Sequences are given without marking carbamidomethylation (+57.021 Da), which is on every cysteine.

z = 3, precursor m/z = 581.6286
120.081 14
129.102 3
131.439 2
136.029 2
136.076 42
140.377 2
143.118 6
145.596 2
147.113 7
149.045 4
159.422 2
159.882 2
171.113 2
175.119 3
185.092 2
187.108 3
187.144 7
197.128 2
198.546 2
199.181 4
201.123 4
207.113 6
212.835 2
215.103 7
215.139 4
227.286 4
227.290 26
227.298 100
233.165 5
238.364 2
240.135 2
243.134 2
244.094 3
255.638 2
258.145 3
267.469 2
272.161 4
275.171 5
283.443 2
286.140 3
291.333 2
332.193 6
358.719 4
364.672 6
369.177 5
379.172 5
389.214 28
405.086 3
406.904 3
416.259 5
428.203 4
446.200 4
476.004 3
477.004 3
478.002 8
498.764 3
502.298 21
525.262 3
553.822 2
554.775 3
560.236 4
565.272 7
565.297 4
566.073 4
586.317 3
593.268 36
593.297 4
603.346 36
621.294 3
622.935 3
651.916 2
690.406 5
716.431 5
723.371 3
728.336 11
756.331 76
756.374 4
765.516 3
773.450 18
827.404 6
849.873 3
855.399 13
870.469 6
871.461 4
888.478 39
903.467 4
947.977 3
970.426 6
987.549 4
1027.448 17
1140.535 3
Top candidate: DRSSFYVN[+0.9840]GLTLGGQK, 0.99
Modifications: deamidation on N8
Chemical formula: C76H119N21O26
Theoretical neutral mass: 1741.8635 Da
Share of listed intensity explained: 61%
Bond coverage: 12 of 15
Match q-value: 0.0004
Species: Homo sapiens
Stretches of unproven order: D1-S4
Peak annotations:
120.081	immonium F
129.102	y1-H2O
136.076	immonium Y
143.118	int. GL-CO
147.113	y1
171.113	int. GL
187.108	int. VN[+0.9840]-CO
187.144	int. LT-CO
197.128	int. LT-H2O
215.103	int. VN[+0.9840]
215.139	int. LT
258.145	y2-NH3
272.161	int. GLT
275.171	y2
286.140	int. N[+0.9840]GL
332.193	y3
358.719	y7++
389.214	y4
428.203	b7++
446.200	b4
502.298	y5
565.272	a5
586.317	y6-NH3
593.268	b5
603.346	y6
621.294	b11++
716.431	y7
728.336	a6
756.331	b6
773.450	y8
827.404	a7
855.399	b7
870.469	y9-H2O
888.478	y9
970.426	b8
987.549	y10
1027.448	b9
1140.535	b10

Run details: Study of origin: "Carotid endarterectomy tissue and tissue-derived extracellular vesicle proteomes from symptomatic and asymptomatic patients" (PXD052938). organism=Homo sapiens. Digestion was done with trypsin. Recorded with HCD fragmentation (instrument: Orbitrap Exploris 480).